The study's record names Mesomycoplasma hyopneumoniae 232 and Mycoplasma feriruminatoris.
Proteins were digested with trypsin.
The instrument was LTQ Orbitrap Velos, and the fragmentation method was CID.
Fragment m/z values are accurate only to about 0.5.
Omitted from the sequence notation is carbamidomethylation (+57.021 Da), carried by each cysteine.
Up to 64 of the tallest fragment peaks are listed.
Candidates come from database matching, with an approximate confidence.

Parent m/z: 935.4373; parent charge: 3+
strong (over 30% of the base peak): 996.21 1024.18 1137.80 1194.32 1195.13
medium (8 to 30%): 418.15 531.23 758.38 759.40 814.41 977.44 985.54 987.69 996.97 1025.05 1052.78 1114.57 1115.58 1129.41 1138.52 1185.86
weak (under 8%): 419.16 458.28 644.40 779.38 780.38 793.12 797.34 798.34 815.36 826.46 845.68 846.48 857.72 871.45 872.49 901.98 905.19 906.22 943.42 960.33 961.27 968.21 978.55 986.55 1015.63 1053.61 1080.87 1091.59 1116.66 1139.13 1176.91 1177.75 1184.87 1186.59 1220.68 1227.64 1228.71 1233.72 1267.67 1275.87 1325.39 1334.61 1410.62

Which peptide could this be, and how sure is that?
LDEDNNLYNENDQIENINLLYVH
Confidence: 99%

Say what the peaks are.
ion	m/z
y3	418.15
y4	531.23
y5	644.40
y6	758.38
y7	871.45
y8	985.54
y9	1114.57
y10	1227.64
y13++	793.12
y16++	996.21
y17++	1052.78
b7	814.41
b8	977.44
b9	1091.59
b11	1334.61
b17++	1024.18
b19++	1137.80
b20++	1194.32
b7-NH3	797.34
y3 iso1	419.16
y6 iso1	759.40
b7-NH3 iso1	798.34
b7 iso1	815.36
y7 iso1	872.49
b8 iso1	978.55
y8 iso1	986.55
y9 iso1	1115.58
y10 iso1	1228.71

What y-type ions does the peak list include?
y3, y4, y5, y6, y7, y8, y9, y10, y13, y16 and y17.

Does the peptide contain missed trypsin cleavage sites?
No missed sites.

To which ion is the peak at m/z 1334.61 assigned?
That peak, m/z 1334.61, is b11: the first 11 residues (LDEDNNLYNEN), charge 1+.

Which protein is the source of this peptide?
Transcriptional regulator (mhp101, Q601V0, Mesomycoplasma hyopneumoniae), residues 74 to 96.